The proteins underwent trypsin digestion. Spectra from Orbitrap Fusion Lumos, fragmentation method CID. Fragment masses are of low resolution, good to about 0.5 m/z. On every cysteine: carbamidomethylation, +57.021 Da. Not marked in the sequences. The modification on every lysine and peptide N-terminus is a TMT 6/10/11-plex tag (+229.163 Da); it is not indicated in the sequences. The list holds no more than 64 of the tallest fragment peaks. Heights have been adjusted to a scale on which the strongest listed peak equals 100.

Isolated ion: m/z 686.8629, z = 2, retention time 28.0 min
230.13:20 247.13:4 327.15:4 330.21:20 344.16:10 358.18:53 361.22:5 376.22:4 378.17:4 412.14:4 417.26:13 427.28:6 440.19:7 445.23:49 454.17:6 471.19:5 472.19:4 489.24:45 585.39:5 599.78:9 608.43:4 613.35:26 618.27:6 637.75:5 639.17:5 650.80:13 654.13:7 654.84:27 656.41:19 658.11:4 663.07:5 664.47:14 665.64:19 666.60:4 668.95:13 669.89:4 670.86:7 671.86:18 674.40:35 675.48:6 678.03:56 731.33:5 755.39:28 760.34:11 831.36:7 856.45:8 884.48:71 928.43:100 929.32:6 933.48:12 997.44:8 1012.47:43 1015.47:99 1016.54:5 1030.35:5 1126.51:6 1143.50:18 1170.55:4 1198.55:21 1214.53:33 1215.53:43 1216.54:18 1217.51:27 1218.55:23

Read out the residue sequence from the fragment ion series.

Precursor m/z = 686.8629, charge = 2+, neutral mass = 1371.711 Da.

y series, C-terminal residue first, counted from water plus a proton (19.018):
y2 361.22: +342.20 = a gap (could be R + W, in either order)
y3 489.24: +128.02 = Q
y4 618.27: +129.03 = E
y6 760.34: +142.07 = a mass that would fit A + A
y7 831.36: +71.02 = A
y8 928.43: +97.07 = P
y9 1015.47: +87.04 = S
End of the y ladder to MH+: 357.25 = Q with the terminal +229.16

b series read N-terminus first; origin at a proton (1.007):
b1 358.18: +357.17 = Q with the terminal +229.16
b2 445.23: +87.05 = S
b4 613.35: +168.12 = a gap (could be A + P, in either order)
b6 755.39: +142.04 = a mass that would fit A + A
b7 884.48: +129.09 = E
b8 1012.47: +127.99 = Q
b9 1198.55: +186.08 = W
Delta (MH+ - H2O - last b): 156.16 = R

Combined: QSPA<142.04>EQWR. These steps give only the mass of each gap.

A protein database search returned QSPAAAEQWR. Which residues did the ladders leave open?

142.04 = AA (calculated 142.074)
Whole peptide: calculated 1371.710 Da, measured 1371.711.

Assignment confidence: 99%
Fragment ions:
- 928.43: y8
- 1015.47: y9
- 884.48: b7
- 678.03: precursor-H2O++
- 358.18: b1
- 445.23: b2
- 489.24: y3
- 1012.47: b8
- 755.39: b6
- 613.35: b4
- 1198.55: b9
- 330.21: a1
- 656.41: a5
- 417.26: a2
- 760.34: y6
- 344.16: y2-NH3
- 997.44: y9-H2O
- 856.45: a7
- 831.36: y7
- 618.27: y4
- 929.32: y8 iso1
- 427.28: b2-H2O
- 471.19: y3-H2O
- 1016.54: y9 iso1
- 585.39: a4
- 361.22: y2
- 1170.55: a9